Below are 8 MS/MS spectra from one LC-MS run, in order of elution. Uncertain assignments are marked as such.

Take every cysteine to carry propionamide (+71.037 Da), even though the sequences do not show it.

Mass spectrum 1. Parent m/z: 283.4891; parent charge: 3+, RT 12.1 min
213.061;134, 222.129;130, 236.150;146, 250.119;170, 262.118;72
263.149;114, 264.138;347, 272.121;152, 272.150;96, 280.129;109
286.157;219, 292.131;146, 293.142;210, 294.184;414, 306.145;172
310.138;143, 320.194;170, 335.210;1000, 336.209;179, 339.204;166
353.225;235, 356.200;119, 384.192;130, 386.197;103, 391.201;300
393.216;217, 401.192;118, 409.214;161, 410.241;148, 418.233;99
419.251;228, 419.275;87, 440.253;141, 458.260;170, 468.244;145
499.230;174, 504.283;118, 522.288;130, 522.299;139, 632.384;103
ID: S[-18.0106]EKLDFK, probability 0.40 or SE[-18.0106]KLDFK, probability 0.25 or SEKLD[-18.0106]FK, probability 0.20 or something else, probability 0.15
Fragment annotation (top candidate): 294.184 -> y2, 409.214 -> y3, 522.288 -> y4, 440.253 -> b4, 391.201 -> y3-H2O, 504.283 -> y4-H2O, 632.384 -> y5-H2O, 310.138 -> b3-NH3

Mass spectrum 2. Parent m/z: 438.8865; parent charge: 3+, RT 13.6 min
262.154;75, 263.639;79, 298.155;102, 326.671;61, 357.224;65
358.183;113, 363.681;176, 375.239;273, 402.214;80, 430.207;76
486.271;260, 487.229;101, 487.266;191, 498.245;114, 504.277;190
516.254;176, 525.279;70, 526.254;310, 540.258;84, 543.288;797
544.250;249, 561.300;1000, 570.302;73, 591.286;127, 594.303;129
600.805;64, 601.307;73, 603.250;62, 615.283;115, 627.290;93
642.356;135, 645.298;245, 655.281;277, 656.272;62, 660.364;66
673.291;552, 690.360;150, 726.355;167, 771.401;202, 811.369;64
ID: GGSRGEEVGE[-18.0106]LSR, probability 0.55 or GGSRGEEVGELS[-18.0106]R, probability 0.10 or GGSRGEE[-18.0106]VGELSR, probability 0.05 or something else, probability 0.30
Fragment annotation (top candidate): 262.154 -> y2, 375.239 -> y3, 486.271 -> y4, 543.288 -> y5, 642.356 -> y6, 771.401 -> y7, 600.805 -> y11 2+, 358.183 -> b4, 544.250 -> b6, 673.291 -> b7, 357.224 -> y3-H2O, 525.279 -> y5-H2O, 526.254 -> y5-NH3, 263.639 -> y5-NH3 2+, 655.281 -> b7-H2O, 656.272 -> b7-NH3, 811.369 -> b9-H2O, 516.254 -> a6, 645.298 -> a7, 430.207 -> int. SRGE, 601.307 -> y11 2+ isotope

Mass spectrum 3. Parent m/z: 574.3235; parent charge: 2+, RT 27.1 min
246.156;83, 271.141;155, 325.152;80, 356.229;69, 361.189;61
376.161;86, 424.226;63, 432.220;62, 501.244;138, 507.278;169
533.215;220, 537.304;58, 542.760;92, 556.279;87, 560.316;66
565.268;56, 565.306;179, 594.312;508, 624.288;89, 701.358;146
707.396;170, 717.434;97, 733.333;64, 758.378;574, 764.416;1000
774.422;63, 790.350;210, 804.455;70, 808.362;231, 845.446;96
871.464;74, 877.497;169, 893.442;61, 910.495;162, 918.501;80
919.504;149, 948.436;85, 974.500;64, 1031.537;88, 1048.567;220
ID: VGNLGISGTTTK, probability 0.99
Fragment annotation: 507.278 -> y5, 594.312 -> y6, 707.396 -> y7, 764.416 -> y8, 877.497 -> y9, 1048.567 -> y11, 271.141 -> b3, 1031.537 -> y11-NH3, 537.304 -> b6-NH3

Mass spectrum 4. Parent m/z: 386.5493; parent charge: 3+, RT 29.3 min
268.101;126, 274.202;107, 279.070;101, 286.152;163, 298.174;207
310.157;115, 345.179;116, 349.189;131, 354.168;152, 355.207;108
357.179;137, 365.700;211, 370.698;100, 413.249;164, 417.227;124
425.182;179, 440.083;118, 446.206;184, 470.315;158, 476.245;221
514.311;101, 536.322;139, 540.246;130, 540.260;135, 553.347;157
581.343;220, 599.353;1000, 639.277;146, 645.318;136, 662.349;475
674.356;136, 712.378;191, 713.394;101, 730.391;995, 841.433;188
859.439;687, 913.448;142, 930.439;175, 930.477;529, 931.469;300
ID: VKAEMET[-18.0106]LVR, probability 0.80 or something else, probability 0.20
Fragment annotation: 470.315 -> y4, 599.353 -> y5, 730.391 -> y6, 365.700 -> y6 2+, 859.439 -> y7, 930.477 -> y8, 581.343 -> y5-H2O, 712.378 -> y6-H2O, 841.433 -> y7-H2O, 913.448 -> y8-NH3

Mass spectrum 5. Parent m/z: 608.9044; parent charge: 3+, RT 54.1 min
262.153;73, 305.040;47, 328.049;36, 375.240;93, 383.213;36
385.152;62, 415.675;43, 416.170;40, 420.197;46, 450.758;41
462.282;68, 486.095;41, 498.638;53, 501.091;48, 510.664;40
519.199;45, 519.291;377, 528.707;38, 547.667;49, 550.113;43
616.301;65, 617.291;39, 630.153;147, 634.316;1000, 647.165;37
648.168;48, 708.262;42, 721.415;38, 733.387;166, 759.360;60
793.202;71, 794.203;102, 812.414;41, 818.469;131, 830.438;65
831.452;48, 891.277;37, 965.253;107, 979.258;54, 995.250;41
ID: ADNFEYSDPVDGSISR plus an iron(III) ion in place of three protons (+52.911 Da), site not determined, probability 0.40 or something else, probability 0.60
Fragment annotation: 262.153 -> y2, 375.240 -> y3, 519.291 -> y5, 634.316 -> y6, 733.387 -> y7, 830.438 -> y8, 793.202 -> b6, 995.250 -> b8, 616.301 -> y6-H2O, 617.291 -> y6-NH3

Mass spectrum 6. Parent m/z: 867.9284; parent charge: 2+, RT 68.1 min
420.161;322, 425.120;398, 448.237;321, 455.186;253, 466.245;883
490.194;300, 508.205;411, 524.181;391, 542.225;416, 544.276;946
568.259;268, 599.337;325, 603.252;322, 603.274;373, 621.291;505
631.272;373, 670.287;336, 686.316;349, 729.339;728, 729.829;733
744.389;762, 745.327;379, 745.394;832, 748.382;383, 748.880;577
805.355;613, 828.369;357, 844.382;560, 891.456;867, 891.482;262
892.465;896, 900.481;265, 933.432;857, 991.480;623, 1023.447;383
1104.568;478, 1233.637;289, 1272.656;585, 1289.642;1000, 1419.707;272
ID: SAASEGGANVFTVSYFK, probability 0.90
Fragment annotation: 544.276 -> y4, 744.389 -> y6, 891.456 -> y7, 1104.568 -> y9, 1289.642 -> y12, 631.272 -> b8, 844.382 -> b10, 542.225 -> b7-H2O, 603.274 -> a8, 892.465 -> y7 isotope

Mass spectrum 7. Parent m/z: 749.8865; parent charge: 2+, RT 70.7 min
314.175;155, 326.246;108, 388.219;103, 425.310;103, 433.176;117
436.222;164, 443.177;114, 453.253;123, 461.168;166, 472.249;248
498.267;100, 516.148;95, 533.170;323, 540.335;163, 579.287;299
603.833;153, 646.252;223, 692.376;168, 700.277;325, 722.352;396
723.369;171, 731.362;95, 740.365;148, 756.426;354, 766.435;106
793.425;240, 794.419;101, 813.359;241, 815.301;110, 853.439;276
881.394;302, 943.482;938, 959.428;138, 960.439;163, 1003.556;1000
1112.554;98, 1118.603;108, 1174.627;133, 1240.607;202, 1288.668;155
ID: LLVVDPETDEQLQ, probability 0.85 or something else, probability 0.15
Fragment annotation: 388.219 -> y3, 959.428 -> y8, 326.246 -> b3, 425.310 -> b4, 540.335 -> b5, 766.435 -> b7, 960.439 -> y8 isotope

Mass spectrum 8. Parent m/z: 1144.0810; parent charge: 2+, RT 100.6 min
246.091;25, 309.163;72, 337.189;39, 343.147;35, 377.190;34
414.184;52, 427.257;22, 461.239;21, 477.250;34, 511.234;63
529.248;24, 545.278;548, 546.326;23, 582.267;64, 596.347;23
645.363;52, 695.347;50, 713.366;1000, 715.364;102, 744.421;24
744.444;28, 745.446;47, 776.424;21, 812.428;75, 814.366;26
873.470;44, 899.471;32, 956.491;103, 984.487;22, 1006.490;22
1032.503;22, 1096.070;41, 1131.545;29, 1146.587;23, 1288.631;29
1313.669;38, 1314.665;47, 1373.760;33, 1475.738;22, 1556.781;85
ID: FVDVLGLEEESLGSVPAPACAL, probability 0.90
Fragment annotation: 377.190 -> y3, 545.278 -> y5, 713.366 -> y7, 812.428 -> y8, 899.471 -> y9, 956.491 -> y10, 461.239 -> b4, 744.421 -> b7, 873.470 -> b8, 1131.545 -> b10, 1475.738 -> b14, 984.487 -> b9-H2O, 1313.669 -> b12-H2O, 1556.781 -> b15-H2O, 246.091 -> int. AC, 337.189 -> int. PAPA, 343.147 -> int. PAC, 414.184 -> int. APAC, 427.257 -> int. VDVL, 511.234 -> int. PAPAC, 582.267 -> int. PAPACA, 1314.665 -> b12-H2O isotope

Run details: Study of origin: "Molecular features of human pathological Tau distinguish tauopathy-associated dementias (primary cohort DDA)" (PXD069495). Species of origin: Homo sapiens. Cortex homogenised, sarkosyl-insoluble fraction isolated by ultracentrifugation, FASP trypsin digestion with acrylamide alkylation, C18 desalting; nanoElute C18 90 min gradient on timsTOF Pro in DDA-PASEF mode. Recorded for this sample: material: cerebral cortex; clinical group: Alzheimer disease; extract: sarkosyl-insoluble fraction. The protease used was trypsin. The instrument used was timsTOF Pro.